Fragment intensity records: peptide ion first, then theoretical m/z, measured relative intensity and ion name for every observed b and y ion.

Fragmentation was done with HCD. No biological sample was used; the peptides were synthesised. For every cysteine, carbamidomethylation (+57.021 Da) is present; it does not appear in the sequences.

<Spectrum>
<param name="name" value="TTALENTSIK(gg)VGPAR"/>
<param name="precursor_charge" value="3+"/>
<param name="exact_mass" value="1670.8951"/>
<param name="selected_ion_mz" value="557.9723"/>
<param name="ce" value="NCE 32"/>
<mz>172.108 203.103 246.156 274.140 343.209 371.222 387.224 400.230 427.764 471.280 499.299 516.266 521.804 578.825 630.309 643.347 699.889 735.407 741.437 854.521 941.553 1042.600 1156.643 1285.686</mz>
<intensity>1 29 2 8 22 13 2 100 6 4 68 2 6 2 3 8 8 8 58 21 34 16 15 7</intensity>
<annotation>"y3(2+)" "b2" "y2" "b3" "y3" "y6(2+)" "b4" "y4" "y7(2+)" "y8(2+)" "y5" "b5" "y9(2+)" "y10(2+)" "b6" "y11(2+)" "y12(2+)" "y13(2+)" "y6" "y7" "y8" "y9" "y10" "y11"</annotation>
</Spectrum>

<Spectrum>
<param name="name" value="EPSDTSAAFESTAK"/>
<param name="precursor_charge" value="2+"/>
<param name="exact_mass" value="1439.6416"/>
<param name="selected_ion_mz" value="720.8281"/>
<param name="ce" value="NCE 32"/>
<mz>147.113 218.150 227.103 319.198 406.230 429.162 535.272 656.307 682.341 753.378 759.316 824.415 906.384 911.447 1012.495 1127.521 1214.554</mz>
<intensity>15 23 4 23 50 2 34 14 60 77 4 71 2 100 46 15 27</intensity>
<annotation>"y1" "y2" "b2" "y3" "y4" "b4" "y5" "y13(2+)" "y6" "y7" "b8" "y8" "b9" "y9" "y10" "y11" "y12"</annotation>
</Spectrum>

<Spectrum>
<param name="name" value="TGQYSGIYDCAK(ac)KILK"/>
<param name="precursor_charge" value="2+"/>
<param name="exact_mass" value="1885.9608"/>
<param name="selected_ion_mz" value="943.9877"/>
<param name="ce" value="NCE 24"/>
<mz>147.113 260.197 287.135 373.281 450.198 501.376 537.230 675.876 707.336 719.392 742.519 800.924 814.393 864.953 893.464 902.549 1017.576 1180.639 1293.724 1350.745 1437.777 1600.840</mz>
<intensity>16 31 74 13 18 20 15 13 53 35 13 65 42 35 15 51 34 100 16 55 47 16</intensity>
<annotation>"y1" "y2" "b3" "y3" "b4" "y4" "b5" "y11(2+)" "b7" "y12(2+)" "y6" "y13(2+)" "b14(2+)" "y14(2+)" "y15(2+)" "y7" "y8" "y9" "y10" "y11" "y12" "y13"</annotation>
</Spectrum>

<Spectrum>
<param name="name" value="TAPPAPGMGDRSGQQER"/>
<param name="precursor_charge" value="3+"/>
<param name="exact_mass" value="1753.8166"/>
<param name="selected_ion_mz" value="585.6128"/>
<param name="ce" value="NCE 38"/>
<mz>173.092 175.119 304.162 430.720 432.220 516.745 582.265 610.775 617.300 659.302 694.820 704.332 743.347 791.873 860.433</mz>
<intensity>5 11 1 10 1 3 4 19 3 82 28 6 100 16 3</intensity>
<annotation>"b2" "y1" "y2" "y7(2+)" "y3" "y9(2+)" "y10(2+)" "y11(2+)" "y5" "y12(2+)" "y13(2+)" "y6" "y14(2+)" "y15(2+)" "y7"</annotation>
</Spectrum>

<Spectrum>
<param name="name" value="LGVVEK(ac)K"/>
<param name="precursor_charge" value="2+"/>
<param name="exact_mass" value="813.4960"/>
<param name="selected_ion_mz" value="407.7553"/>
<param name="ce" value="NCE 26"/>
<mz>147.113 171.113 270.181 317.218 322.703 351.213 446.261 498.292 545.329 644.398 701.419</mz>
<intensity>21 19 21 23 7 1 22 3 95 28 100</intensity>
<annotation>"y1" "b2" "b3" "y2" "y5(2+)" "y6(2+)" "y3" "b5" "y4" "y5" "y6"</annotation>
</Spectrum>

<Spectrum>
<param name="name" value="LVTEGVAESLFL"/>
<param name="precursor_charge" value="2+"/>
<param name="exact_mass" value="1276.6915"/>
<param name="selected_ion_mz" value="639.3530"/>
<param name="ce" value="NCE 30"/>
<mz>132.102 213.160 279.170 314.207 500.271 599.340 670.377 799.420 886.452</mz>
<intensity>29 19 100 9 16 29 13 12 18</intensity>
<annotation>"y1" "b2" "y2" "b3" "b5" "b6" "b7" "b8" "b9"</annotation>
</Spectrum>

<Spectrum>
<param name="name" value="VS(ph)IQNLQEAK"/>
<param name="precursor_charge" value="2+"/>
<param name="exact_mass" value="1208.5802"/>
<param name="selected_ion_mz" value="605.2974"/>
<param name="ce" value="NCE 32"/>
<mz>147.113 218.150 267.074 347.193 415.722 475.251 588.335 702.378 830.437 943.521</mz>
<intensity>22 30 7 21 11 38 31 100 83 22</intensity>
<annotation>"y1" "y2" "b2" "y3" "y7(2+)" "y4" "y5" "y6" "y7" "y8"</annotation>
</Spectrum>